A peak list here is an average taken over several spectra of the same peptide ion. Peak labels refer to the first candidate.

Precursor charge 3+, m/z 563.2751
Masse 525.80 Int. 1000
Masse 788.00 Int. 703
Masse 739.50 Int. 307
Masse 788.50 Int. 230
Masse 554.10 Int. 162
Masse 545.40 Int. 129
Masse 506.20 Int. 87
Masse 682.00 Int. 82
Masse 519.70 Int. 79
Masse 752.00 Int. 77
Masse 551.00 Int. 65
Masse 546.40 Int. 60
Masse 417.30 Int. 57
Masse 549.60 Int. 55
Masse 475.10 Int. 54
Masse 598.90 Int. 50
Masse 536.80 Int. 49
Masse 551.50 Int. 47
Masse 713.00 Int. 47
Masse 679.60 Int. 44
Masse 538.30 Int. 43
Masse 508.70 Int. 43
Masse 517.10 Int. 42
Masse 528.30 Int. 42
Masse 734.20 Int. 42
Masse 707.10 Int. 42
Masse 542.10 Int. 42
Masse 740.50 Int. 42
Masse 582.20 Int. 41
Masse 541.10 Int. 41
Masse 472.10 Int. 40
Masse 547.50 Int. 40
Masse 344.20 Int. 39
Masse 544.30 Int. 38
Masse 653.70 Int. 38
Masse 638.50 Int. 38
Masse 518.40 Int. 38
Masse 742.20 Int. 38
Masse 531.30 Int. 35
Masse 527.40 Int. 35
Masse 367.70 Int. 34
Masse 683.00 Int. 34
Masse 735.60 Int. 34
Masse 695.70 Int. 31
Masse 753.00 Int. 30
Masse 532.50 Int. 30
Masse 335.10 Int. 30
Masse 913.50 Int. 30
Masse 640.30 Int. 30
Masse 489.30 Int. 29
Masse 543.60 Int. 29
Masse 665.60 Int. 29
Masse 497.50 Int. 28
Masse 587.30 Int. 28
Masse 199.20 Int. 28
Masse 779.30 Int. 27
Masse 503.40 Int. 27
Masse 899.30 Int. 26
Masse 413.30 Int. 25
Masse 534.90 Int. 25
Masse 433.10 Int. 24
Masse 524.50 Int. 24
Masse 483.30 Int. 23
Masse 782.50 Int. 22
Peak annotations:
y2+ 335.10
y4+ 587.30
y11++ 682.00
y12++ 739.50
y13++ 788.00
b4+ 413.30
First choice: IPDSLLSEVFDHC(cam)R, secure, 99%
Chemical formula: C73H114N20O24S
Calculated mass: 1686.8036 Da
Share of listed intensity explained: 24%
Source protein: Peroxide stress-activated histidine kinase mak2 (mak2, O14002)
Protein's organism: Schizosaccharomyces pombe
Residues the ladder does not order: L5-F10, D11-H12, C13-R14

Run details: Organism of origin: Schizosaccharomyces pombe. Tandem mass spectra were obtained by CID. Low-resolution MS/MS; allow 0.5 m/z on fragment masses.